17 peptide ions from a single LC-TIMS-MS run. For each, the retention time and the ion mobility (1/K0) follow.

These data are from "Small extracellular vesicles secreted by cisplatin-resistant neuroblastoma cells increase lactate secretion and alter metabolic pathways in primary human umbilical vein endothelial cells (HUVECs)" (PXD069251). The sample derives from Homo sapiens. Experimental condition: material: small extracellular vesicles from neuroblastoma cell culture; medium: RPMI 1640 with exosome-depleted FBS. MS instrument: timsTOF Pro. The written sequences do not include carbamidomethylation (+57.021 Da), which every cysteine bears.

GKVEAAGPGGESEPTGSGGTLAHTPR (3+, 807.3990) RT 14.5 min; 1/K0 = 1.056
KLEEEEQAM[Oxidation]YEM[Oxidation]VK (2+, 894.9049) RT 15.5 min; 1/K0 = 1.078
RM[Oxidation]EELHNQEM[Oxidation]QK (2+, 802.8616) RT 7.9 min; 1/K0 = 1.005
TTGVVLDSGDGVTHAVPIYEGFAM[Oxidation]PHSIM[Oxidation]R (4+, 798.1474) RT 38.3 min; 1/K0 = 1.046
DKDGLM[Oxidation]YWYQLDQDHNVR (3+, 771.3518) RT 32.9 min; 1/K0 = 0.941
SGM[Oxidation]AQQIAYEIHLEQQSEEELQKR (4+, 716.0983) RT 32.4 min; 1/K0 = 0.921
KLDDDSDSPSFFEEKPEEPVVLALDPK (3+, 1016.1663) RT 43.1 min; 1/K0 = 1.031
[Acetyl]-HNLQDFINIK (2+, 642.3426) RT 37.1 min; 1/K0 = 0.930
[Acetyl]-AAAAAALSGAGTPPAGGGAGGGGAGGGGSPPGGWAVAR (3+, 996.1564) RT 42.6 min; 1/K0 = 1.238
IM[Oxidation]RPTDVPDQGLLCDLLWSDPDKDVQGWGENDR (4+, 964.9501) RT 50.3 min; 1/K0 = 0.886
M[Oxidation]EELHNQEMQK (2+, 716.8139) RT 9.7 min; 1/K0 = 0.971
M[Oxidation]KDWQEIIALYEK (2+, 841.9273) RT 40.0 min; 1/K0 = 1.068
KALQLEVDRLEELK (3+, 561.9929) RT 30.5 min; 1/K0 = 0.858
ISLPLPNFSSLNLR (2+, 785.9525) RT 53.1 min; 1/K0 = 1.029
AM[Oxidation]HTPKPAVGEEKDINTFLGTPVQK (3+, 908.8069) RT 25.8 min; 1/K0 = 0.983
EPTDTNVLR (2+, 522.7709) RT 16.1 min; 1/K0 = 0.844
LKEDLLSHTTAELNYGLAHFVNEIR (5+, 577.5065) RT 51.3 min; 1/K0 = 0.879